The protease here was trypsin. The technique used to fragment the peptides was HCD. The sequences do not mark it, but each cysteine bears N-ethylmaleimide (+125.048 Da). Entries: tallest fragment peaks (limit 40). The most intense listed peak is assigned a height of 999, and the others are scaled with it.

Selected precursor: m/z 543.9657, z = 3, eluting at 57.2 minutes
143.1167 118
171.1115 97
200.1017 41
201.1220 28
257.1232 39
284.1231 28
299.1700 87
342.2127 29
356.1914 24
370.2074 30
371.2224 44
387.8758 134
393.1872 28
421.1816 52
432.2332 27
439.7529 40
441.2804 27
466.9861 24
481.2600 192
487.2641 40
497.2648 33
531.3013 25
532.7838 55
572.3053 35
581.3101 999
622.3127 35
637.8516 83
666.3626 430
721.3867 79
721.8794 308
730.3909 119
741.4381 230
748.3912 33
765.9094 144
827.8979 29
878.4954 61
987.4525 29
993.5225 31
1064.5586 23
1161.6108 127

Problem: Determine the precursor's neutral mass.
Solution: 1628.875 Da, where the mass equals 3 times (m/z − 1.00728).

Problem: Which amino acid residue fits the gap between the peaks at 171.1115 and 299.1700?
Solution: Measured gap 128.0585 versus residue mass 128.0586: a match to glutamine (Q).

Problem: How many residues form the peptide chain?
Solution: Number of residues: 15.

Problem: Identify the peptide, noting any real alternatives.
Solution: VAQGLPADHPLVAWR
Reliability: 0.99
Close rivals: none

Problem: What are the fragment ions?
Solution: a2 (143.12); b2 (171.11); int(AQ) (200.10); int(AQG) (257.12); int(PAD) (284.12); b3 (299.17); b4 (356.19); int(AQGL) (370.21); y6(2+) (371.22); int(PADH) (421.18); y3 (432.23); y7(2+) (439.75); y13(3+) (487.26); y8(2+) (497.26); y4 (531.30); y9(2+) (532.78); y10-H2O(2+) (572.31); y10(2+) (581.31); y11(2+) (637.85); y12(2+) (666.36); y13-H2O(2+) (721.39); y13-NH3(2+) (721.88); y13(2+) (730.39); y6 (741.44); y14(2+) (765.91); y7 (878.50); y8 (993.52); y9 (1064.56); y10 (1161.61)